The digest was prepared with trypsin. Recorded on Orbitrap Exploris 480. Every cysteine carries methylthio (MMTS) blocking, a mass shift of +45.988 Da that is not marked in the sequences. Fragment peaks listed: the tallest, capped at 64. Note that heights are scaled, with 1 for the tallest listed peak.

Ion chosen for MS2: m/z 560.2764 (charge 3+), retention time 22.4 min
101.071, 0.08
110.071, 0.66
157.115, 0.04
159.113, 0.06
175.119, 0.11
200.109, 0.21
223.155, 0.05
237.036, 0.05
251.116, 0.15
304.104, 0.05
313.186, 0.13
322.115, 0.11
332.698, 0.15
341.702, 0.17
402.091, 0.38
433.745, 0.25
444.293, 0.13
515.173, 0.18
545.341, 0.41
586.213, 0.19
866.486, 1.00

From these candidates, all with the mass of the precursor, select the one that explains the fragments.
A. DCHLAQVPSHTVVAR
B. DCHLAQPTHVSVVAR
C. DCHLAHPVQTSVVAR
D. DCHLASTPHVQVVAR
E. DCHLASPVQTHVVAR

The answer is A, DCHLAQVPSHTVVAR.

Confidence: almost certain, 99%
Peaks accounted for: 101.071 [immonium Q], 110.071 [immonium H], 175.119 [y1+], 237.036 [a2+], 313.186 [internal LAQ], 332.698 [y6-H2O++], 341.702 [y6++], 402.091 [b3+], 433.745 [y8++], 444.293 [y4+], 515.173 [b4+], 545.341 [y5+], 586.213 [b5+], 866.486 [y8+]